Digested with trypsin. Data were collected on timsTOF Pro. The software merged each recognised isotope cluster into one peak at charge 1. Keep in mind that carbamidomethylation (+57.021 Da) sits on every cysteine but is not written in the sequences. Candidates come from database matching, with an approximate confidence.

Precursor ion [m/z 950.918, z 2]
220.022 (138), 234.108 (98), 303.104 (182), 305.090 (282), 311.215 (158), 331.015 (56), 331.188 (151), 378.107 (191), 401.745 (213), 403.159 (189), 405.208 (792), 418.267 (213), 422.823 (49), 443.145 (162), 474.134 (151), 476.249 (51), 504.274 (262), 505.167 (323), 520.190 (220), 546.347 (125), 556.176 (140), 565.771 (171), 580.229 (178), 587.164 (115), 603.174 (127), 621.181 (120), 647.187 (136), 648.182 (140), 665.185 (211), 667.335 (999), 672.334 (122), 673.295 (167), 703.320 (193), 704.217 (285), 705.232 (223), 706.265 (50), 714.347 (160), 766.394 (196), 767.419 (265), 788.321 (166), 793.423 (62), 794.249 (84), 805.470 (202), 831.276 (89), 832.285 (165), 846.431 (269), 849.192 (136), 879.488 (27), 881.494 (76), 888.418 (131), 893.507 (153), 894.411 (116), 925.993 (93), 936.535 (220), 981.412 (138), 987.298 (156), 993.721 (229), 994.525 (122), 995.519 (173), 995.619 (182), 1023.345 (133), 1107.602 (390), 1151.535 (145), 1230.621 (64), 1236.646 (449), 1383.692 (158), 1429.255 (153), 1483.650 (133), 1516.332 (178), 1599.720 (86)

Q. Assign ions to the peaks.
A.
y3 +TER 405.21
y4 +V 504.27
y5 +Y 667.34
y6 +V 766.39
y7 +L 879.49
y8 +D 994.53
y9 +L 1107.60
y10 +E 1236.65
b2 +[Acetyl]-ME 303.10
b4 +DS 505.17
b5 +C 665.19
b6 +E 794.25
b5-H2O 647.19

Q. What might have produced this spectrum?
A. [Acetyl]-MEDSCELDLVYVTER
How sure: secure

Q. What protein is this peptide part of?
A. Tensin-1 (Tns1, E9Q0S6), residues 178 to 192.